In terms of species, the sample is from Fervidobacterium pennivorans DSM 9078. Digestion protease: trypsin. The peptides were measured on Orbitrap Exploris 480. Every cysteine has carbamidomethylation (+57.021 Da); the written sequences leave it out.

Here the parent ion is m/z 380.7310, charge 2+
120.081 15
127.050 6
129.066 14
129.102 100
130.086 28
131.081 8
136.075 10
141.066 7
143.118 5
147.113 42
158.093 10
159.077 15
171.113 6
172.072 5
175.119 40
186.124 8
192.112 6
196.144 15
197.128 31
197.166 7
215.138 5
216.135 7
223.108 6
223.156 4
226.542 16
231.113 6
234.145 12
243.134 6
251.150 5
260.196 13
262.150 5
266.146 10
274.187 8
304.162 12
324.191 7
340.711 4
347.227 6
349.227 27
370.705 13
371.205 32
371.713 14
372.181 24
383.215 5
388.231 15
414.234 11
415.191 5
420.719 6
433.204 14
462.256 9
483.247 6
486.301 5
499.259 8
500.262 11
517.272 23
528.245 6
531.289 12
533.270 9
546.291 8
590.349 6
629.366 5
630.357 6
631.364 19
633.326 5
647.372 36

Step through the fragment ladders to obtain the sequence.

At charge 2+, a precursor m/z of 380.7310 gives a neutral mass of 759.447 Da.

y ions in order from the C-terminus, measured from water plus a proton (19.018):
y1 147.113: +128.095 = K
y2 234.145: +87.032 = S
y3 347.227: +113.082 = L/I
y4 462.256: +115.029 = D
y5 590.349: +128.093 = K
y6 647.372: +57.023 = G
Step from the last y ion to MH+: 113.08 = L/I

b series, reading in from the N-terminus, initial value a proton (1.007):
b2 171.113: +170.106 = possibly A + V, or G + L/I
b4 414.234: +243.121 = possibly D + K, or R + S
Whole peptide (MH+, less water) minus the last b ion: 328.21 = an unread stretch

So the match is LGKDISK, and its mass works out to 759.449 Da. The masses do not tell L from I, so that choice is not read from the ladders.

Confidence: high, 99%
Assigned peaks:
mz,ion
129.10,y(1)-H2O+
130.09,y(1)-NH3+
143.12,a(2)+
147.11,y(1)+
171.11,b(2)+
216.14,y(2)-H2O+
234.15,y(2)+
324.19,y(6)++
347.23,y(3)+
414.23,b(4)+
462.26,y(4)+
590.35,y(5)+
629.37,y(6)-H2O+
647.37,y(6)+